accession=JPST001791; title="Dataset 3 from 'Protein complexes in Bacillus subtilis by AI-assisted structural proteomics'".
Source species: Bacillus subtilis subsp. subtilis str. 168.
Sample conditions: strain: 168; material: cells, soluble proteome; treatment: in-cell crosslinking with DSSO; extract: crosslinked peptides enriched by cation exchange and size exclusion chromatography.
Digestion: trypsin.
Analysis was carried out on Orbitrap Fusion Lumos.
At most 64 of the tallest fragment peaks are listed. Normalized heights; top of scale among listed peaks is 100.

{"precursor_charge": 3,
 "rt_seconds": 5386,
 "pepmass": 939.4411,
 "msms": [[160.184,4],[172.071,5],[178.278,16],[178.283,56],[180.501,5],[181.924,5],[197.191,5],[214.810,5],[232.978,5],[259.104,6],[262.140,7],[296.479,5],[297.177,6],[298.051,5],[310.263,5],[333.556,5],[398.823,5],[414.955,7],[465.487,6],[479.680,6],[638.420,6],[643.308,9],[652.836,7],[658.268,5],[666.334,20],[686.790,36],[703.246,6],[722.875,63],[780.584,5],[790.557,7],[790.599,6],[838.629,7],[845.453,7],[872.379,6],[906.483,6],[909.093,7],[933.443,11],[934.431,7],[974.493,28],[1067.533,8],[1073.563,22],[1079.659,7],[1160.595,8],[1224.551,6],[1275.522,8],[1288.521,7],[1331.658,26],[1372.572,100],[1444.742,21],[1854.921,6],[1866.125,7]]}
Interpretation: DIIREFAEVSGNLPDEQEMSFFDK
Est. probability: 90%
Also possible: n/a
Modified residues: none
Elemental formula: C124H186N30O43S
Precursor mass error: +0.1 ppm
From protein: Chaperone protein DnaJ (dnaJ, P17631)
Order not shown by the fragments: D1-A7, G11-N12, D15-M19, S20-F22, D23-K24
Marked peaks: y2 262.140 | y5 643.308 | y10 1275.522 | y11 1372.572 | y11^2 686.790 | y15^2 872.379 | b7 845.453 | b8 974.493 | b9 1073.563 | b10 1160.595 | b12 1331.658 | b12^2 666.334 | b13 1444.742 | b13^2 722.875 | p-H2O^3 933.443 | internal GN 172.071 | internal SGN 259.104